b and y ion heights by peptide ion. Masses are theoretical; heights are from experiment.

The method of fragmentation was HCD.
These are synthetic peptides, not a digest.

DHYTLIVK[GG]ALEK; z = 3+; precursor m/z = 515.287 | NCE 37
147.113 : 37 y1
253.093 : 96 b2
276.155 : 28 y2
351.711 : 2 y5^2
372.190 : 3 b6^2
389.239 : 35 y3
401.245 : 6 y6^2
416.156 : 66 b3
460.277 : 81 y4
517.204 : 100 b4
630.288 : 79 b5
702.414 : 78 y5
743.372 : 44 b6
801.483 : 59 y6
842.441 : 11 b7
914.567 : 8 y7

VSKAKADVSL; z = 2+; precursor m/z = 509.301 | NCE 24
132.102 : 27 y1
187.108 : 31 b2
219.134 : 97 y2
315.203 : 9 b3
318.202 : 7 y3
350.703 : 5 b7^2
386.240 : 15 b4
400.237 : 30 b8^2
416.250 : 81 y8^2
443.753 : 100 b9^2
459.766 : 95 y9^2
504.266 : 8 y5
514.335 : 11 b5
585.372 : 5 b6
632.361 : 17 y6
700.399 : 31 b7
703.398 : 65 y7
799.467 : 81 b8
831.493 : 39 y8
886.499 : 27 b9
918.525 : 22 y9

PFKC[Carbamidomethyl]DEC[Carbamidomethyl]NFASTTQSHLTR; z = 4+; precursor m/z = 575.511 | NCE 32
175.119 : 25 y1
245.128 : 7 b2
263.658 : 6 y4^2
276.167 : 31 y2
307.174 : 6 y5^2
315.170 : 60 y8^3
324.644 : 7 b5^2
373.223 : 5 b3
389.165 : 5 b6^2
389.251 : 36 y3
421.728 : 32 y7^2
469.181 : 17 b7^2
472.251 : 41 y8^2
515.767 : 100 y9^2
526.202 : 16 b8^2
526.310 : 43 y4
551.286 : 78 y10^2
599.736 : 14 b9^2
613.342 : 85 y5
624.820 : 31 y11^2
648.281 : 17 b5
741.400 : 68 y6
777.324 : 15 b6
842.448 : 49 y7
943.496 : 23 y8
1030.528 : 40 y9
1051.397 : 7 b8
1101.565 : 25 y10

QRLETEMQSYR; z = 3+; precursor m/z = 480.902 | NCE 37
175.119 : 69 y1
285.167 : 19 b2
338.182 : 19 y2
398.251 : 9 b3
425.214 : 93 y3
527.294 : 47 b4
553.273 : 100 y4
628.341 : 31 b5
684.313 : 55 y5
757.384 : 91 b6
813.356 : 7 y6
888.424 : 5 b7
914.404 : 4 y7

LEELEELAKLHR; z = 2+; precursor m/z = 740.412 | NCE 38
175.119 : 73 y1
243.134 : 100 b2
312.178 : 23 y2
372.177 : 58 b3
425.262 : 23 y3
553.357 : 24 y4
554.827 : 12 y9^2
619.349 : 7 y10^2
624.394 : 45 y5
737.478 : 48 y6
866.521 : 59 y7
995.563 : 61 y8
1108.647 : 27 y9
1237.690 : 32 y10

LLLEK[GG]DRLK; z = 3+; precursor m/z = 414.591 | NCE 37
147.113 : 21 y1
227.175 : 29 b2
260.197 : 6 y2
387.235 : 11 y5^2
416.298 : 41 y3
451.756 : 18 y6^2
508.298 : 15 y7^2
531.325 : 47 y4
564.840 : 4 y8^2
773.463 : 71 y5
902.505 : 100 y6
1015.589 : 21 y7

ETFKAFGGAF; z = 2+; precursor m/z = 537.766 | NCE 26
166.086 : 100 y1
231.098 : 5 b2
237.123 : 17 y2
294.145 : 2 y3
351.166 : 6 y4
419.708 : 1 b8^2
455.227 : 1 b9^2
498.235 : 3 y5
569.272 : 2 y6
577.298 : 2 b5
697.367 : 5 y7
724.366 : 3 b6
781.388 : 1 b7
838.409 : 6 b8
844.435 : 11 y8
909.446 : 14 b9

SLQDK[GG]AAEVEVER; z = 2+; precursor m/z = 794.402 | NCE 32
175.119 : 15 y1
201.123 : 13 b2
304.162 : 10 y2
329.182 : 4 b3
403.230 : 16 y3
532.273 : 24 y4
572.801 : 6 y9^2
630.315 : 3 y10^2
631.341 : 28 y5
686.347 : 9 b5
694.344 : 4 y11^2
757.384 : 6 b6
760.384 : 36 y6
828.421 : 2 b7
831.421 : 84 y7
902.458 : 100 y8
1144.596 : 26 y9
1259.623 : 47 y10
1387.681 : 9 y11